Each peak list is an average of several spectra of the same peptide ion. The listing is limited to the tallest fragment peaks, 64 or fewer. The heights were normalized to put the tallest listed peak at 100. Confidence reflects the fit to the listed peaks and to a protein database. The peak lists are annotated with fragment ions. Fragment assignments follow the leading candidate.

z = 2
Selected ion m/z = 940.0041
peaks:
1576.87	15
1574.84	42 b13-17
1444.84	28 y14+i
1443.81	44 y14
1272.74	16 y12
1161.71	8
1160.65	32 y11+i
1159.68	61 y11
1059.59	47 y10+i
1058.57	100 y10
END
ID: [+304.2054]-MGNITPTTGTQGQIR
Match confidence: 90%
Other possibilities: none found
Chemical formula: C71[13C]7H135N24[15N]O26S | Calculated mass: 1877.9936 Da | Share of listed intensity explained: 94% | Order not shown by the fragments: G2-N3, P6-R15

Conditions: The biological material was derived from Arabidopsis thaliana. MS/MS fragmentation: CID. Low-resolution MS/MS; allow 0.5 m/z on fragment masses.